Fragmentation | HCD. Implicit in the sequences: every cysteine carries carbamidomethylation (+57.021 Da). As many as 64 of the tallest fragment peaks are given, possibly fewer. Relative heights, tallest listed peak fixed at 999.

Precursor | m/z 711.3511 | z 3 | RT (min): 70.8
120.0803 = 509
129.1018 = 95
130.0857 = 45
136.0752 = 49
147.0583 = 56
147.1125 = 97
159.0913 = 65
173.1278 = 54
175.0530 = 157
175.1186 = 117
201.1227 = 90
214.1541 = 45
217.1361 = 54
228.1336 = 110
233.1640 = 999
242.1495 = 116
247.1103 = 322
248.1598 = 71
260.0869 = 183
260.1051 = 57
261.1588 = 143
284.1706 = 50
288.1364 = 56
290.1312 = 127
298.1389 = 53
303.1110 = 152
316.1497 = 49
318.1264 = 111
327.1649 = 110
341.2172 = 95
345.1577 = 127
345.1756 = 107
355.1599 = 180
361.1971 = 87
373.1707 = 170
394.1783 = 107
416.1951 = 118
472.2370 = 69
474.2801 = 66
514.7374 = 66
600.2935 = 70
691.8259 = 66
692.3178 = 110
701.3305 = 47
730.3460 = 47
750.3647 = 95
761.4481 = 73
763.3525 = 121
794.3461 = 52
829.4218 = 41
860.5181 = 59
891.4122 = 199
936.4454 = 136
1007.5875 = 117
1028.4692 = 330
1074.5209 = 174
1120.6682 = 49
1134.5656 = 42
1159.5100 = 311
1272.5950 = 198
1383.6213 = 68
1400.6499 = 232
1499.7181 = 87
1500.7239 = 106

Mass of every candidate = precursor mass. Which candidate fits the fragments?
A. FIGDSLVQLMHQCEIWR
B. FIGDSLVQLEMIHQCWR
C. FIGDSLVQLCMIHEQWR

A, which is FIGDSLVQLMHQCEIWR. Match counts for b and y ions: 14 for A, 9 for B and 9 for C.

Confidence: high
Peak annotations: 233.1640 -> a2 | 120.0803 -> imm F | 1028.4692 -> y7 | 1159.5100 -> y8 | 1400.6499 -> y10 | 891.4122 -> y6 | 1272.5950 -> y9 | 260.0869 -> int. GDS | 373.1707 -> y5-H2O^2 | 261.1588 -> b2 | 936.4454 -> y15^2 | 763.3525 -> y5 | 175.1186 -> y1 | 242.1495 -> int. QL | 228.1336 -> int. VQ | 692.3178 -> y10-NH3^2 | 1500.7239 -> y11 iso1 | 750.3647 -> y11^2 | 341.2172 -> int. LVQ | 201.1227 -> int. SL | 361.1971 -> y2 | 1499.7181 -> y11 | 1383.6213 -> y10-NH3 | 514.7374 -> y7^2 | 474.2801 -> y3 | 691.8259 -> y10-H2O^2 | 159.0913 -> imm W | 173.1278 -> int. SL-CO | 298.1389 -> int. DSL-H2O | 316.1497 -> int. DSL | 214.1541 -> int. QL-CO